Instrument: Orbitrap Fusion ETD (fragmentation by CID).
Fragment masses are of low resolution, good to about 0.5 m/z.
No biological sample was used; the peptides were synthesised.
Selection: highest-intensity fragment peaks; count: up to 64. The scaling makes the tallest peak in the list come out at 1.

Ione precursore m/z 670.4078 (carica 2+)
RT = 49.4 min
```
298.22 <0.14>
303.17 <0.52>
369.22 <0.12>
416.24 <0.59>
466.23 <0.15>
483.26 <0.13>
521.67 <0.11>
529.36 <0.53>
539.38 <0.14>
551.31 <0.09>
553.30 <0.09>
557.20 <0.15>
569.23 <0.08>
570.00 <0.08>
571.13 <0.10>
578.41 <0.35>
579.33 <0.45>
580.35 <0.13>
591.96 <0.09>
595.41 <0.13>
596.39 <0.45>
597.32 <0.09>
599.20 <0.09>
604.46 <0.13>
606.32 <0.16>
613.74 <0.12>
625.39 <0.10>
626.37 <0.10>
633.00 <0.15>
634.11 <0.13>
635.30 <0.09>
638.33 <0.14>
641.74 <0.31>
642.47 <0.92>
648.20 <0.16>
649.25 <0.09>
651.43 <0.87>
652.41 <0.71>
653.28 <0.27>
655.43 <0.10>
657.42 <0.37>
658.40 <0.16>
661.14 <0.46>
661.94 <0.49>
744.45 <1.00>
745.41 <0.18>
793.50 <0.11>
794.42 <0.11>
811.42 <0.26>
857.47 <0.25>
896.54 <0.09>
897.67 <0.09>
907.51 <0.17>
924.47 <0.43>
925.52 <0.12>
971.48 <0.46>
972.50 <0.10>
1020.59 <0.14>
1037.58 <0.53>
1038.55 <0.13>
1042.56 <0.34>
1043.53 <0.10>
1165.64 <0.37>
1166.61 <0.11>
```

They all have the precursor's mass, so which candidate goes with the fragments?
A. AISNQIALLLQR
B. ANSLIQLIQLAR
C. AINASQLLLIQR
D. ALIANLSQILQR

D. b and y ions matched in the spectrum: 10 for A, 2 for B, 11 for C and 19 for D.

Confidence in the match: very high
Peak assignments:
298.22	b3
303.17	y2
369.22	b4
416.24	y3
466.23	b5-NH3
483.26	b5
529.36	y4
578.41	y10++ or b6-H2O
579.33	b6-NH3
580.35	b6-NH3 13C
596.39	b6
597.32	b6 13C
657.42	y5
658.40	y5 13C
661.14	precursor-H2O++
744.45	y6
745.41	y6 13C
793.50	b8-H2O
811.42	b8
857.47	y7
896.54	a9
907.51	b9-NH3
924.47	b9
925.52	b9 13C
971.48	y8
972.50	y8 13C
1020.59	b10-NH3
1037.58	b10
1038.55	b10 13C
1042.56	y9
1043.53	y9 13C
1165.64	b11
1166.61	b11 13C